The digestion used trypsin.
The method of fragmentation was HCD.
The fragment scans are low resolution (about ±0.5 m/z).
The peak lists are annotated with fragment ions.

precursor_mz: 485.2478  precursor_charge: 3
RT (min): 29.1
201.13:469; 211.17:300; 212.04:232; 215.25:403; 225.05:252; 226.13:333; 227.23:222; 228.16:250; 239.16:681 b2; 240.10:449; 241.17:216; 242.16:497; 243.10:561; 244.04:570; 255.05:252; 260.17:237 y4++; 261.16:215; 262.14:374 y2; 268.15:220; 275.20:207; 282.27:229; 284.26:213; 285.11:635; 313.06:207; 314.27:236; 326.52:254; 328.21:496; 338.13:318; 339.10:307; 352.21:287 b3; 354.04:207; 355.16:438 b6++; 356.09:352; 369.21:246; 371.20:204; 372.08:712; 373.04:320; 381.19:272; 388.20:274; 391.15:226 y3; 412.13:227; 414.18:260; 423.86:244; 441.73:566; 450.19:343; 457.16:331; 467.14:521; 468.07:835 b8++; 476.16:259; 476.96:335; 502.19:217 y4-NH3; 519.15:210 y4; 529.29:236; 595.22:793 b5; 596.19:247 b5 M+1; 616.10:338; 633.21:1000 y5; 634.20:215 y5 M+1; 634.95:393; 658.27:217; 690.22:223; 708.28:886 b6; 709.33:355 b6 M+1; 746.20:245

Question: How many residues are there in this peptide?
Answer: Its length is 12 residues.

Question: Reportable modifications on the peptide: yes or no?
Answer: Nope.

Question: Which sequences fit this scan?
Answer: THLENLINQEDK (confident, 99%)

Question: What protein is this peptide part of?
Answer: RNA polymerase sigma-54 factor (sigL, P24219), residues 380 to 391.

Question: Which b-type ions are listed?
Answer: b2, b3, b5, b6 and b8.

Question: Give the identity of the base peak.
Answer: Ion: y5. m/z: 633.21. Corresponds to the last 5 residues (NQEDK), charge 1+.

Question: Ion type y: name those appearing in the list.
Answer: y2, y3, y4 and y5.